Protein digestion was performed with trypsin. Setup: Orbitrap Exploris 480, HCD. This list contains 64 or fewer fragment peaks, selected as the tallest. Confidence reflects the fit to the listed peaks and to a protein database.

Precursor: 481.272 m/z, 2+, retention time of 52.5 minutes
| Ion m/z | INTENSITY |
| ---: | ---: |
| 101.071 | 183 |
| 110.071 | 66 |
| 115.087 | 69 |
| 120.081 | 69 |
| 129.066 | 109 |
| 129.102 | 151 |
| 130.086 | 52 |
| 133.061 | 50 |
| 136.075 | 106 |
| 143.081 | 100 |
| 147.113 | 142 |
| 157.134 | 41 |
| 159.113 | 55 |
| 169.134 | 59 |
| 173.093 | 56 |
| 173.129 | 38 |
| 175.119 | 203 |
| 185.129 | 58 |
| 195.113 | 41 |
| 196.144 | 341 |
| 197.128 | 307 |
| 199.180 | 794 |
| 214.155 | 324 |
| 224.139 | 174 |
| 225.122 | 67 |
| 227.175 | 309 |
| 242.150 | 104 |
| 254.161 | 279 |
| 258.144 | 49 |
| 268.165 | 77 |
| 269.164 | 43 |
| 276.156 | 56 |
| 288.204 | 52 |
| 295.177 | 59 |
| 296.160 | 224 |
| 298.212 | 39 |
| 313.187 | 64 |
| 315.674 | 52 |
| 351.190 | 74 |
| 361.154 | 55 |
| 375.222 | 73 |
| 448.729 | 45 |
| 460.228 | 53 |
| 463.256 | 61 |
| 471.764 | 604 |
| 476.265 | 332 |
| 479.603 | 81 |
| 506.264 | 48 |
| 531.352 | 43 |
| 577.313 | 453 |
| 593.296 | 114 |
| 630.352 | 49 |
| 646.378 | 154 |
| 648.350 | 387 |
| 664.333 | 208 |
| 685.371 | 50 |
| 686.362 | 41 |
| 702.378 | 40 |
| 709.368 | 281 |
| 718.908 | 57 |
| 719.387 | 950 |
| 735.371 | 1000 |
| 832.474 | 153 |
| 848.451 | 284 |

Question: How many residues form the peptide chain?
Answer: Its length is 9 residues.

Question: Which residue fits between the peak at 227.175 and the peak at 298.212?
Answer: The two peaks differ by 71.037; this matches alanine (A), residue mass 71.037.

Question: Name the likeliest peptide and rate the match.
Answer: ILAASMVEK
Certainty: 0.99
Lower-ranked matches: none

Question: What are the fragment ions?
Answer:
735.37 y7+
199.18 a2+
227.18 b2+
848.45 y8+
664.33 y6+
129.10 y1-H2O+
147.11 y1+
593.30 y5+
375.22 y3+
276.16 y2+
361.15 internal AASM
130.09 y1-NH3+
258.14 y2-H2O+
506.26 y4+
298.21 b3+

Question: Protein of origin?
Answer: transketolase (BT_0347, Q8AAW5, Bacteroides thetaiotaomicron), residues 16 to 24 (shared; other genes: 31).